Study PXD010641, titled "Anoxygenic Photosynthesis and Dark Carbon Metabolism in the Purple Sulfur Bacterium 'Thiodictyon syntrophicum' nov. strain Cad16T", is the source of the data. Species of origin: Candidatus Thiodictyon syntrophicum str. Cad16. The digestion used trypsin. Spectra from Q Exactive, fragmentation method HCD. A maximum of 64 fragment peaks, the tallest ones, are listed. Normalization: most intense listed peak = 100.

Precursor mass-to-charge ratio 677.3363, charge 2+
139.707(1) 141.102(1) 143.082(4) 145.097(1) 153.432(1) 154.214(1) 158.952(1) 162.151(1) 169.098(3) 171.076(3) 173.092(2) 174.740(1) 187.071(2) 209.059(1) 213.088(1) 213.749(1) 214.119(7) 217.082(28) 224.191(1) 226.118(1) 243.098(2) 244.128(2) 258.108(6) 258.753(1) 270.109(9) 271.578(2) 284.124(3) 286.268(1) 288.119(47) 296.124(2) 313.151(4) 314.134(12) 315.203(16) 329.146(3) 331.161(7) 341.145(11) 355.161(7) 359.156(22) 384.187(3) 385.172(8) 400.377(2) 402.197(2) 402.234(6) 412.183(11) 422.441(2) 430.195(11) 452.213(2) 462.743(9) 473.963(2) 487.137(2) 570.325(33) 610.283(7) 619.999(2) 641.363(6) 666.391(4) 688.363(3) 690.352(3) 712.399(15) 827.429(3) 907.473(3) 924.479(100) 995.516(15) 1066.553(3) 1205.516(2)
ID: TDAAAPDAAPASPAK
Probability: 99%
Mods: none
Theoretical neutral mass: 1352.6572 Da
Mass error: +0.6 ppm
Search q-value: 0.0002
Protein match: peptidylprolyl isomerase (THSYN_19480, A0A2K8UCW5)
Precursor neutral mass: 1352.658 Da
Assigned peaks:
141.10  int AP-CO
143.08  int AA
169.10  int AP
187.07  int DA
213.09  int PD
214.12  int AAA
217.08  b2
258.11  int DAA
270.11  b3-H2O
284.12  int APD
288.12  b3
315.20  y3
329.15  int DAAA
331.16  a4
341.15  b4-H2O
355.16  int AAPD
359.16  b4
402.20  a5
402.23  y4
412.18  b5-H2O
430.20  b5
452.21  int PDAAP
462.74  y10++
570.33  y6
641.36  y7
712.40  y8
827.43  y9
924.48  y10
995.52  y11
1066.55  y12